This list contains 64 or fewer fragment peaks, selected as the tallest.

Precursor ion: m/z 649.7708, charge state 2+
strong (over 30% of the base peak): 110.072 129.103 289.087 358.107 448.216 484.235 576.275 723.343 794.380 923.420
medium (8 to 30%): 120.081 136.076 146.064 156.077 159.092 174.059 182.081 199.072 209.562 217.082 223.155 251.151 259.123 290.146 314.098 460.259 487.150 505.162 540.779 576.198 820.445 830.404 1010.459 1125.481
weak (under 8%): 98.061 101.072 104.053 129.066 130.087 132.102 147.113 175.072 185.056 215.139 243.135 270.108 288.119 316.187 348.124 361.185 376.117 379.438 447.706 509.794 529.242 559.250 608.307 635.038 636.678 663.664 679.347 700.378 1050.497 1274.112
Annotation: immonium Q at 101.072; immonium M at 104.053; immonium F at 120.081; a1 at 146.064; b1 at 174.059; int(SE-H2O) at 199.072; int(SE) at 217.082; int(SEA-H2O) at 270.108; int(SEA) at 288.119; b2 at 289.087; y2 at 290.146; a3 at 348.124; b3-H2O at 358.107; y3 at 361.185; b3 at 376.117; y4 at 448.216; b4-H2O at 487.150; b4 at 505.162; y5-NH3 at 559.250; b5 at 576.198; y5 at 576.275; y6 at 723.343; y7 at 794.380; y8 at 923.420; y9 at 1010.459; y10 at 1125.481
Suggested sequence: [+42.0106]-MDSEAFQSARD, probability 0.99
Chemical formula: C52H79N15O22S; Bond coverage: 9 of 10; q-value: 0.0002; Protein: RelA-associated inhibitor (PPP1R13L, Q8WUF5); Position in protein: 1-11; Observed mass: 1297.527 Da

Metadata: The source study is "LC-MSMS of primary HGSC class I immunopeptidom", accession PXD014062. The origin of the sample is Homo sapiens. Experimental condition: material: ovarian tumor tissue; clinical group: high-grade serous ovarian carcinoma; extract: MHC class I immunoprecipitated peptides (W6/32). The experiment did not involve protease digestion of the sample. The instrument was Q Exactive HF.